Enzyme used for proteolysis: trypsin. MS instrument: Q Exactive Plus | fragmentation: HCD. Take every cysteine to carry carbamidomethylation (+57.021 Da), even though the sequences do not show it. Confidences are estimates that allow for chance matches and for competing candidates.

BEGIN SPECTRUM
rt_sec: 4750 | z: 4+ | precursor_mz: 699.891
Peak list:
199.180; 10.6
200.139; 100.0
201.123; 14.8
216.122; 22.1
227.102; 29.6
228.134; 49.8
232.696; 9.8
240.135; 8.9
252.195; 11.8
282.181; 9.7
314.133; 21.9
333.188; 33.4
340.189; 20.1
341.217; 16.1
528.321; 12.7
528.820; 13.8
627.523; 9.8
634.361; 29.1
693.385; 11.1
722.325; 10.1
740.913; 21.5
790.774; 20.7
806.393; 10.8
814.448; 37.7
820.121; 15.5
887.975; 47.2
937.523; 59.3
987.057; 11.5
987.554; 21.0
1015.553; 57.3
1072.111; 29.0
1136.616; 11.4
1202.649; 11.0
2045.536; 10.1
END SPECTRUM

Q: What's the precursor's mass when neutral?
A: 2795.535 Da, the result of (m/z minus 1.00728) times 4.

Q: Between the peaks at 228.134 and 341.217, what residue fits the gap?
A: Gap: 113.083 | Match: leucine or isoleucine (L/I) | Residue mass: 113.084

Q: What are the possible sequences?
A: {"NLISPELGVVFFNVPDKLRLPDASR": "99%"}

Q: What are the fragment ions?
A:
* 333.188 = y3
* 814.448 = y7
* 528.321 = y9 2+
* 634.361 = y11 2+
* 740.913 = y13 2+
* 887.975 = y15 2+
* 937.523 = y16 2+
* 987.057 = y17 2+
* 1015.553 = y18 2+
* 1072.111 = y19 2+
* 1136.616 = y20 2+
* 228.134 = b2
* 341.217 = b3
* 200.139 = a2
* 201.123 = int(IS)
* 227.102 = int(PE)
* 314.133 = int(SPE)
* 528.820 = y9 2+ isotope
* 987.554 = y17 2+ isotope

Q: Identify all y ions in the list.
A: y3, y7, y9, y11, y13, y15, y16, y17, y18, y19 and y20.

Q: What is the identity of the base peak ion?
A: You are looking at a2 at m/z 200.139, which corresponds to the first 2 residues (NL), charge 1+, minus CO.

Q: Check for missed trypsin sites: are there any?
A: The chain stayed uncut after K17 and R19, which makes 2.